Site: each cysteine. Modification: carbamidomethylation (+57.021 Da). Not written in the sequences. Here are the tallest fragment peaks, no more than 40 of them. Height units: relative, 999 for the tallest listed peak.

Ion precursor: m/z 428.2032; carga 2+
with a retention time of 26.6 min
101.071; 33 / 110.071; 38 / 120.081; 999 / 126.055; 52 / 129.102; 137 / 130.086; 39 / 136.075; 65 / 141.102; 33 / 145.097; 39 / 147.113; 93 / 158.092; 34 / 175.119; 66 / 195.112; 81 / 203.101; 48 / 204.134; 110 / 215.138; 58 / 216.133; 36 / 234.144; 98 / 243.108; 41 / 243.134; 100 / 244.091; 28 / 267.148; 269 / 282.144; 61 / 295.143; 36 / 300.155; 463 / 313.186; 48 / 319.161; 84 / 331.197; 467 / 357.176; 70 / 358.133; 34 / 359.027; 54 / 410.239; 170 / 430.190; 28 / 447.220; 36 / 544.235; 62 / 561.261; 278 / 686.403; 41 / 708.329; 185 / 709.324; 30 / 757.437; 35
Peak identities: 147.113 = y1; 204.134 = y2; 319.161 = y3; 447.220 = y4; 561.261 = y5; 708.329 = y6; 295.143 = b2; 129.102 = y1-H2O; 130.086 = y1-NH3; 430.190 = y4-NH3; 544.235 = y5-NH3; 267.148 = a2; 243.108 = int NQ; 244.091 = int QD; 358.133 = int NQD; 101.071 = imm Q; 120.081 = imm F
Shortlist:
* FFNQDGK [99%]
Modified residues: none
Calculated monoisotopic mass: 854.3923 Da
Mass error: -0.5 ppm
Intensity explained: 53%
Cleavages seen: 6 of 6
From protein: FAD-binding domain-containing protein (AXG93_3105s1100, A0A176WKP4)
Protein positions: 176-182
Species: Marchantia polymorpha
Observed mass: 854.392 Da
Stretches of unproven order: none

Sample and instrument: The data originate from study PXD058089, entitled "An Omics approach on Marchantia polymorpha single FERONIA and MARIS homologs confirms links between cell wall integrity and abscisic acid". The sample derives from Marchantia polymorpha. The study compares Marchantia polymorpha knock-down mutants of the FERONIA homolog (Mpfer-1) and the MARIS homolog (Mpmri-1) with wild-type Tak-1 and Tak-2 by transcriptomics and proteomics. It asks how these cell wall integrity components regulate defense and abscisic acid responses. Sample conditions: run type: fraction series; material: thallus with rhizoids; pooled conditions: Tak-1, Tak-2, Mpfer-1, Mpmri-1; extract: strong cation exchange fractionation; fraction: SCX fraction 7. Protease for the digest: trypsin. Acquisition: HCD on Q Exactive Plus.